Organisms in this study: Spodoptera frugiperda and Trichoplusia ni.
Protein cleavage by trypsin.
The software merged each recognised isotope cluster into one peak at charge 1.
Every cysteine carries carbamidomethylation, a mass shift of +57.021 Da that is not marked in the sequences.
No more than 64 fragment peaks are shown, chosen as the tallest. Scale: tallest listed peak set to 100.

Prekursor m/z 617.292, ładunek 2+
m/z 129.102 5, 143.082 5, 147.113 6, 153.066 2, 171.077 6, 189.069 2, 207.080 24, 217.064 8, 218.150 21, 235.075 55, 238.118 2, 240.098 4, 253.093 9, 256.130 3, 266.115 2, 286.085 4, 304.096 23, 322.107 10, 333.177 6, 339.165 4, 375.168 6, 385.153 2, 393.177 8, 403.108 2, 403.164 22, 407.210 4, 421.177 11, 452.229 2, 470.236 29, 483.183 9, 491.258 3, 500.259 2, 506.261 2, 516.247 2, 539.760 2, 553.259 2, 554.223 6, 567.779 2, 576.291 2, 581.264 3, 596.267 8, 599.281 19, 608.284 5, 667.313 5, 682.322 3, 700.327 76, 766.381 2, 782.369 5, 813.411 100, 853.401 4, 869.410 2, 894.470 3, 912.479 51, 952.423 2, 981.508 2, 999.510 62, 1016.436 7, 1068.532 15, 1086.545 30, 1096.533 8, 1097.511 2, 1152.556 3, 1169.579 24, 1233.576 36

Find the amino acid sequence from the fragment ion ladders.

Precursor: m/z 617.292; charge: 2+; neutral mass: 1232.569 Da.

y fragments, read from the C-terminus, starting with one water and one proton (19.018):
y1 147.113: +128.095 = K
y2 218.150: +71.037 = A
y3 333.177: +115.027 = D
y4 470.236: +137.059 = H
y5 599.281: +129.045 = E
y6 700.327: +101.046 = T
y7 813.411: +113.084 = L/I
y8 912.479: +99.068 = V
y9 999.510: +87.031 = S
y10 1086.545: +87.035 = S
Taking the last y ion from MH+ leaves 147.03 = M(+15.99)

Series: b; read from: N-terminus; start: a proton (1.007):
b2 235.075: +234.068 = a gap (could be M(+15.99) + S, in either order)
b3 322.107: +87.032 = S
b4 421.177: +99.070 = V
b 1016.436: +595.259 = a gap of unknown composition
From the last b ion to the whole peptide (MH+, less water): 199.13 = a gap (could be A + K, in either order)

M(ox)SSVITEHDAK matches; calculated mass 1232.571 Da. Caveat: nothing in these steps tells L from I.

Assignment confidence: 99%
Fragment matches: 147.113 = y1, 218.150 = y2, 333.177 = y3, 470.236 = y4, 599.281 = y5, 700.327 = y6, 813.411 = y7, 407.210 = y7++, 912.479 = y8, 999.510 = y9, 500.259 = y9++, 1086.545 = y10, 235.075 = b2, 322.107 = b3, 421.177 = b4, 1016.436 = b9, 129.102 = y1-H2O, 452.229 = y4-H2O, 581.264 = y5-H2O, 682.322 = y6-H2O, 894.470 = y8-H2O, 981.508 = y9-H2O, 491.258 = y9-H2O++, 1068.532 = y10-H2O, 171.077 = b2-CH4SO, 217.064 = b2-H2O, 304.096 = b3-H2O, 403.164 = b4-H2O, 516.247 = b5-H2O, 207.080 = a2, 608.284 = prec-H2O++, 1233.576 = prec, 253.093 = int(HD), 483.183 = int(TEHD)